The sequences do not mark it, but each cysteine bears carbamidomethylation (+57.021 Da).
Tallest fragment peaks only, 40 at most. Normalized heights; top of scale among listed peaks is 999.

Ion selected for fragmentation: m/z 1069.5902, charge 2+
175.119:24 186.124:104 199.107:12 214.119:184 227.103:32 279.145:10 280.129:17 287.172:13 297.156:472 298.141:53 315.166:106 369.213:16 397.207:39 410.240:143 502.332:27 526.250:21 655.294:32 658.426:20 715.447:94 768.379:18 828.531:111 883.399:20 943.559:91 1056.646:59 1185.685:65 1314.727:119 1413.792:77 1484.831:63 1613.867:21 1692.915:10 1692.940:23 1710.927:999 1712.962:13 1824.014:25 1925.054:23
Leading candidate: NVTIPEAVEEIDIGGVTLIR
Assignment confidence: 0.99
Modified residues: none
Mass error: +1.3 ppm
Intensity explained: 96%
Precursor neutral mass: 2137.166 Da
Labelled peaks:
- y1, 175.119
- y4, 502.332
- y6, 658.426
- y7, 715.447
- y8, 828.531
- y9, 943.559
- y10, 1056.646
- y11, 1185.685
- y12, 1314.727
- y13, 1413.792
- y14, 1484.831
- y15, 1613.867
- y16, 1710.927
- y17, 1824.014
- y18, 1925.054
- b2, 214.119
- b3, 315.166
- y16-H2O, 1692.915
- b3-H2O, 297.156
- b3-NH3, 298.141
- b4-H2O, 410.240
- a2, 186.124
- a3, 287.172
- internal PE-CO, 199.107
- internal PE, 227.103
- internal PEAV, 397.207
- internal PEAVE, 526.250
- internal PEAVEE, 655.294

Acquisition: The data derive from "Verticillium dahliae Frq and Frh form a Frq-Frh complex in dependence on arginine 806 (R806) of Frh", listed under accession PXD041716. Biological source: Verticillium dahliae JR2. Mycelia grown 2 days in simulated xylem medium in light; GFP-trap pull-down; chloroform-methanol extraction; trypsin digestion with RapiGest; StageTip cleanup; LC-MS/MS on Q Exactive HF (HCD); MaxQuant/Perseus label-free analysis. Sample details: strain: JR2; material: mycelium; medium: simulated xylem medium; time: 2 days; extract: GFP pull-down eluate. The sample was digested using trypsin. Data acquired on Q Exactive HF. Multiply charged fragments may be listed at their singly charged m/z, since the data were charge-deconvoluted.